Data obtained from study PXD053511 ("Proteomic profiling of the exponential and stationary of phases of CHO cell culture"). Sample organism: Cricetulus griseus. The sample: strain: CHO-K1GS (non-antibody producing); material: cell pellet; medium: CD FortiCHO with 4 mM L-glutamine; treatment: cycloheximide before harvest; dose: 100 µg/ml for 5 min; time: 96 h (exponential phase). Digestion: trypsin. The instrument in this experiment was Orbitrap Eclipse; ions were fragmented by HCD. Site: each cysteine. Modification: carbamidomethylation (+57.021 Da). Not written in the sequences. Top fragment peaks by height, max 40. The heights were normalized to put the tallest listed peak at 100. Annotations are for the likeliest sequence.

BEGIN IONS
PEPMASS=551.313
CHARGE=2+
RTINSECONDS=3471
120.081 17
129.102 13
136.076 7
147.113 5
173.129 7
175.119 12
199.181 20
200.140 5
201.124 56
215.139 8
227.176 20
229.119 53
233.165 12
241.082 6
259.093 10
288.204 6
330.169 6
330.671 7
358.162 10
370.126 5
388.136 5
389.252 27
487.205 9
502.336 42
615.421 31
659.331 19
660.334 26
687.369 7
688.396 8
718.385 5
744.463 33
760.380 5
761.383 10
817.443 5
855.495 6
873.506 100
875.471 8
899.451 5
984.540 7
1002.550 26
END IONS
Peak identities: [(873.506, "y(7)"), (201.124, "a(2)"), (229.119, "b(2)"), (502.336, "y(4)"), (744.463, "y(6)"), (615.421, "y(5)"), (389.252, "y(3)"), (1002.550, "y(8)"), (227.176, "II internal"), (199.181, "II-CO internal"), (175.119, "y(1)"), (358.162, "b(3)"), (259.093, "EE internal"), (487.205, "b(4)"), (215.139, "IT internal"), (984.540, "y(8)-H2O"), (855.495, "y(7)-H2O"), (330.169, "a(3)"), (241.082, "EE-H2O internal"), (288.204, "y(2)"), (388.136, "EEE internal"), (370.126, "EEE-H2O internal")]
Proposed sequence: VEEEIITLR
Estimated confidence: almost certain, 99%
Modified residues: none
Bonds covered: 8 of 8
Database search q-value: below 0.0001